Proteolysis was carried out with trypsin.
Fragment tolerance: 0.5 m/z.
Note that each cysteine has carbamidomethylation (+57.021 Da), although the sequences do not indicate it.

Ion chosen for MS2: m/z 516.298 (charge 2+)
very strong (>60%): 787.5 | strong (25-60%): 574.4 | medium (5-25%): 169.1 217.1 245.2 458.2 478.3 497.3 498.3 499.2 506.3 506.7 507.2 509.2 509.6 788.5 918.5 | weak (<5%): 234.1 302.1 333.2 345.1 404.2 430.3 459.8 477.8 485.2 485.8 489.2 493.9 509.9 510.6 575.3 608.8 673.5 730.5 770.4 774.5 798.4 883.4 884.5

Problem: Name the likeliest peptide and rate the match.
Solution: IMGGVGLAVSK
Confidence: near certain
Runners-up: nothing close

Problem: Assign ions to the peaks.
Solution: {"234.1": "y_2", "333.2": "y_3", "404.2": "y_4", "574.4": "y_6", "673.5": "y_7", "730.5": "y_8", "787.5": "y_9", "918.5": "y_10", "459.8": "y_10++", "245.2": "b_2", "302.1": "b_3", "458.2": "b_5", "798.4": "b_9", "497.3": "b_6-H2O", "498.3": "b_6-NH3", "430.3": "a_5", "217.1": "a_2 or y_2-NH3", "575.3": "y_6 isotope", "788.5": "y_9 isotope"}